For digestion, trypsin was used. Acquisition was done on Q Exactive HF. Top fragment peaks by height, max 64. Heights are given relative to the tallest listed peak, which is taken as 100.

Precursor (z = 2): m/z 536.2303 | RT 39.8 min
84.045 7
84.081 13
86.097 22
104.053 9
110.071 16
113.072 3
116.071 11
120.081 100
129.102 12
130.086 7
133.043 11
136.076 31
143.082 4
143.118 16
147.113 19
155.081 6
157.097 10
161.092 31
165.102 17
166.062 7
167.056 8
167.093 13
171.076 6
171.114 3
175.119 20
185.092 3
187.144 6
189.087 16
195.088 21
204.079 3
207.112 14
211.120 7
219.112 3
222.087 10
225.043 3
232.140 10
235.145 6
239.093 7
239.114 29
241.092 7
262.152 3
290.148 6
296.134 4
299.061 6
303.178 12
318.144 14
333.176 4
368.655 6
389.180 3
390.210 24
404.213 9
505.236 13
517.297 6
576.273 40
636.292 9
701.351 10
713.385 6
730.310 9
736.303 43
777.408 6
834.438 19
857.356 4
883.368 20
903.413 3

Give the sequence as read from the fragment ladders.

The precursor, m/z 536.2303 with charge state 2+, has neutral mass 1070.446 Da.

y ions: C-terminus first, starting mass water plus a proton (19.018):
y1 175.119: +156.101 = R
y2 262.152: +87.033 = S
y3 390.210: +128.058 = Q
y4 505.236: +115.026 = D
y5 576.273: +71.037 = A
y6 736.303: +160.030 = C(+57.02)
y7 883.368: +147.065 = F
The last y ion falls 188.09 short of MH+, which corresponds to a gap, perhaps S + T

Partial sequence: [188.09 Da]FC[+57.0215]ADQSR.

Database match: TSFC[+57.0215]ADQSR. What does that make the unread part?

- TS: calculated 188.080, observed 188.09
The peptide's calculated mass is 1070.445 Da.

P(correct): 99%
Fragment matches: 84.045 imm. Q-NH3, 120.081 imm. F, 133.043 imm. C(cam), 161.092 a2, 171.076 b2-H2O, 175.119 y1, 189.087 b2, 262.152 y2, 318.144 b3-H2O, 368.655 y6++, 390.210 y3, 505.236 y4, 576.273 y5, 736.303 y6, 883.368 y7